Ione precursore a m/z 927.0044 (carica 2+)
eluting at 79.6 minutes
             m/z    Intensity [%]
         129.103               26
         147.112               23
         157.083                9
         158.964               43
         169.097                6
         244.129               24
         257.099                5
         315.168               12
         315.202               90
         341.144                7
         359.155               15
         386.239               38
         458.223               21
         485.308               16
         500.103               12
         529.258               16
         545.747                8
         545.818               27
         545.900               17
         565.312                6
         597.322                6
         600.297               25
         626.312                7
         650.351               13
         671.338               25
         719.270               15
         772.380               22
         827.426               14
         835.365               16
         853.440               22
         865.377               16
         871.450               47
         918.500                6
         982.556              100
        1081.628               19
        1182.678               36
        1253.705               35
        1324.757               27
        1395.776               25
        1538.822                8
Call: KDDVAAATVPAETVVAPAK
Estimated confidence: 99%
Modifications: none
Elemental formula: C81H137N21O28
Calculated mass: 1851.9942 Da
Cleavages seen: 12 of 18
Observed mass: 1851.994 Da
Peak annotations:
mz,ion
129.10,y1-H2O
147.11,y1
169.10,internal PA
244.13,b2
315.17,internal AAAT
315.20,y3
341.14,b3-H2O
359.16,b3
386.24,y4
458.22,b4
485.31,y5
529.26,b5
597.32,internal PAETVV
600.30,b6
626.31,b13-H2O++
671.34,b7
772.38,b8
853.44,b9-H2O
871.45,b9
982.56,y10
1081.63,y11
1182.68,y12
1253.71,y13
1324.76,y14
1395.78,y15

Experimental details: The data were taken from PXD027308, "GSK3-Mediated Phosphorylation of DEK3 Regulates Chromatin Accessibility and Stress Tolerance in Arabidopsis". Sample organism: Arabidopsis thaliana. The sample: material: seedling nuclei; time: 10 days old; genotype: DEK3 T313A-GFP (phospho-null); treatment: GFP immunoprecipitation; extract: anti-GFP pull-down of cross-linked nuclear extract. Enzyme used for proteolysis: trypsin. Spectra were acquired by HCD fragmentation; the instrument was Q Exactive.